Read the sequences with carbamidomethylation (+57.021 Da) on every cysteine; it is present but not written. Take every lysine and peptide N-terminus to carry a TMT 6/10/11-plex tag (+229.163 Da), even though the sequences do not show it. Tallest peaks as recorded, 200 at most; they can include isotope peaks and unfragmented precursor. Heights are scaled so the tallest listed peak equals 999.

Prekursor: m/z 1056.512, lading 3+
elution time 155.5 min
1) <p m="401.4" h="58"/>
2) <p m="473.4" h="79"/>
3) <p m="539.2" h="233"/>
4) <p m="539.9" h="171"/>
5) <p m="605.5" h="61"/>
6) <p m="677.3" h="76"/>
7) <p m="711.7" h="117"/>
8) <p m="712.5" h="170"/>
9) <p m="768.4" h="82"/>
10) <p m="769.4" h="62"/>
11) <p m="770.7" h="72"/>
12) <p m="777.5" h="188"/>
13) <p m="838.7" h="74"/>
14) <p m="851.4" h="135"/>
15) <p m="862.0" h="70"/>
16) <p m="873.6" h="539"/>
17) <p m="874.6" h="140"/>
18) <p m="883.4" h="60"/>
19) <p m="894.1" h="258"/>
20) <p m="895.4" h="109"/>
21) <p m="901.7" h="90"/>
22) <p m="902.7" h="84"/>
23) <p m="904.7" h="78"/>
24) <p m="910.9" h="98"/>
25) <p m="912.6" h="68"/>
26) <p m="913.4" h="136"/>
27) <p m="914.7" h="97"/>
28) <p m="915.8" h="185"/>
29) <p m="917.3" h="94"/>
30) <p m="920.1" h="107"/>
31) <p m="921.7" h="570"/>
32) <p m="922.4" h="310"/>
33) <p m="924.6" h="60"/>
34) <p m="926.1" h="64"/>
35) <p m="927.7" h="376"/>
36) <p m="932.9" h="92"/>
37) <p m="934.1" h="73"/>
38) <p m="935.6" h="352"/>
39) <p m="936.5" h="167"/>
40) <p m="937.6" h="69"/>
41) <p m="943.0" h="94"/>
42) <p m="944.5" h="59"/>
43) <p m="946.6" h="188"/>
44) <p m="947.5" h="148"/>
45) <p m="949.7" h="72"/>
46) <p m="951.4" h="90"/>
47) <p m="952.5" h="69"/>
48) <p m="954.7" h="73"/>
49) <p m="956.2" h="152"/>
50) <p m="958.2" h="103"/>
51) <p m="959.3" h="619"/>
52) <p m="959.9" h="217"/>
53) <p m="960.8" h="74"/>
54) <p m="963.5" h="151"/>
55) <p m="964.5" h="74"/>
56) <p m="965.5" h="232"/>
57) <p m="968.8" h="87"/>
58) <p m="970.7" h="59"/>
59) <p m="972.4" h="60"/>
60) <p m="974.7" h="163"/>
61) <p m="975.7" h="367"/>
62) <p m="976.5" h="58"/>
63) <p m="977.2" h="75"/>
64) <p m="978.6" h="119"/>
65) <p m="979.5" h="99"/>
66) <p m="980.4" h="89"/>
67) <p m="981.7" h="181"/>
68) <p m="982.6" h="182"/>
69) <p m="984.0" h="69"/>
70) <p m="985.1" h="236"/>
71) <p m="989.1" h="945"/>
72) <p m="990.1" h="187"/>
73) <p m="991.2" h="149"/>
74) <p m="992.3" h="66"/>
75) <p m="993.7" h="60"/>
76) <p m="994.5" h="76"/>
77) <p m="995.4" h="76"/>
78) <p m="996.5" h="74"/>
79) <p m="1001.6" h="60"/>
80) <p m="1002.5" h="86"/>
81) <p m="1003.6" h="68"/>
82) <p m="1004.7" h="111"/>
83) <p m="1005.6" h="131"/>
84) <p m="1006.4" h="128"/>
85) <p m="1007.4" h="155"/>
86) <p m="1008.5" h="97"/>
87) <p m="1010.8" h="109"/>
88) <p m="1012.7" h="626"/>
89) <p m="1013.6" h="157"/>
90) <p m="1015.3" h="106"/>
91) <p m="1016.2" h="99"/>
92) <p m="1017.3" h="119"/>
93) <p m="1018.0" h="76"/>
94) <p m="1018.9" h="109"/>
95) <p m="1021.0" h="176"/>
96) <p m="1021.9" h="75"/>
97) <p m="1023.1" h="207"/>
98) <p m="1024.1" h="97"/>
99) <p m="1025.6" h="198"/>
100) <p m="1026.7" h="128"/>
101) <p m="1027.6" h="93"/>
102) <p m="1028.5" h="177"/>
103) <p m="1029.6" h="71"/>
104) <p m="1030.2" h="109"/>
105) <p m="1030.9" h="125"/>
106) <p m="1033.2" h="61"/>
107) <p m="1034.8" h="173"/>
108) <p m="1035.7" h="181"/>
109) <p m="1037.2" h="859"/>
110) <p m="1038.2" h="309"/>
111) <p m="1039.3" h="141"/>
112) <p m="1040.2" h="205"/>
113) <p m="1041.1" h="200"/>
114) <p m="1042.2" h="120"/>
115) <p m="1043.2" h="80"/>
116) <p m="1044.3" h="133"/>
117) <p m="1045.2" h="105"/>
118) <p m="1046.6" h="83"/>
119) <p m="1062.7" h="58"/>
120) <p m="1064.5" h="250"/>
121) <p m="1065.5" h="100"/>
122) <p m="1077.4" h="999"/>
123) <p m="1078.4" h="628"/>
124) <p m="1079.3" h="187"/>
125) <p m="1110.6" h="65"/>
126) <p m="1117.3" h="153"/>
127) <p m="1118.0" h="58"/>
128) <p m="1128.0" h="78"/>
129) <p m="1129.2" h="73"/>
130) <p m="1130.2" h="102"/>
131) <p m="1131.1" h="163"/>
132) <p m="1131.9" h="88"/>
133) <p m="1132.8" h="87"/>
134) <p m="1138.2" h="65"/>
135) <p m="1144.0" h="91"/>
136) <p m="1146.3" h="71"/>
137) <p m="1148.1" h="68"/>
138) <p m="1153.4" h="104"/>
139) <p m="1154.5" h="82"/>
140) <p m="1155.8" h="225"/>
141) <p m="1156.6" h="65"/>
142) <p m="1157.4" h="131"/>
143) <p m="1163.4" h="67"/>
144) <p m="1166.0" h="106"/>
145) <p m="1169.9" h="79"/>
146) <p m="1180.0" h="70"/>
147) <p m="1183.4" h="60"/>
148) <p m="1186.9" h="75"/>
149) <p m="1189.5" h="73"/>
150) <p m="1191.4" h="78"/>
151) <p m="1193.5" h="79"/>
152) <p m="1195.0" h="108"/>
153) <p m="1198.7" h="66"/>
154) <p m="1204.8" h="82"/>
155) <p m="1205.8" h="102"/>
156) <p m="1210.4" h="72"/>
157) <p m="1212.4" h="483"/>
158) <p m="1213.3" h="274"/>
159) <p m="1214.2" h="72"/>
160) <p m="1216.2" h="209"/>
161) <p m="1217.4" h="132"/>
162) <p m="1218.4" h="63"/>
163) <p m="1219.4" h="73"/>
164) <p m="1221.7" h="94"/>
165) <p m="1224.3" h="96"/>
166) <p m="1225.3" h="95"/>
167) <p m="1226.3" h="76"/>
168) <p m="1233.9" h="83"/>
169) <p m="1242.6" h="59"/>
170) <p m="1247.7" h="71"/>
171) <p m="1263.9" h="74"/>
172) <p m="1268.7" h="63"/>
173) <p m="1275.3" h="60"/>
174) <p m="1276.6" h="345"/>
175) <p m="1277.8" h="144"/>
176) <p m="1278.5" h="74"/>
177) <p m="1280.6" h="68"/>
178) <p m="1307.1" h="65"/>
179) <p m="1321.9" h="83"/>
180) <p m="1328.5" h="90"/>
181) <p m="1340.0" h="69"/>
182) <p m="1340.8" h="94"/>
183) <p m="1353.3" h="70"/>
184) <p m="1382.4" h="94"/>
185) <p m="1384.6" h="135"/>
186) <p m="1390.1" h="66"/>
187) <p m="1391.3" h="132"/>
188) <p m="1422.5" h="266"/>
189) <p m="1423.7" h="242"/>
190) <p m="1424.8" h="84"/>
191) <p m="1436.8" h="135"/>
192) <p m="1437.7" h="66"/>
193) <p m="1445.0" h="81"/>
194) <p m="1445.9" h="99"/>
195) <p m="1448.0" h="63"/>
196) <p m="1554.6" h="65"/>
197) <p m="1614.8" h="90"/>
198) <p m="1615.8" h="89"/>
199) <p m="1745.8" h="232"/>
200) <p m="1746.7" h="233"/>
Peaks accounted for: 883.4 (y7), 1077.4 (y9), 1422.5 (y12), 777.5 (y13^2), 946.6 (y16^2), 935.6 (b7), 1064.5 (b8), 1276.6 (b10), 1614.8 (b13), 1745.8 (b14), 873.6 (b14^2), 921.7 (b15^2), 1037.2 (b17-H2O^2), 768.4 (y6 or y13-H2O^2), 936.5 (b7 13C), 1065.5 (b8 13C), 1078.4 (y9 13C), 1277.8 (b10 13C), 1423.7 (y12 13C), 1615.8 (b13 13C), 1746.7 (b14 13C)
Best match: YLGDASVEPDPLQMPTFPPDYGFPER
ID confidence: 0.90
Modified residues: only the fixed ones; Explained intensity: 23%; Observed mass: 3166.514 Da; Stretches of unproven order: Y1-V7, P9-D10, P11-Q13, T16-F17, D20-R26

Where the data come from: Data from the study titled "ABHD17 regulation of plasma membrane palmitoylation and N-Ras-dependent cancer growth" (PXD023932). Source species: Homo sapiens. Proteolysis was carried out with trypsin. Which fragmentation method? CID. The fragment scans are low resolution (about ±0.5 m/z).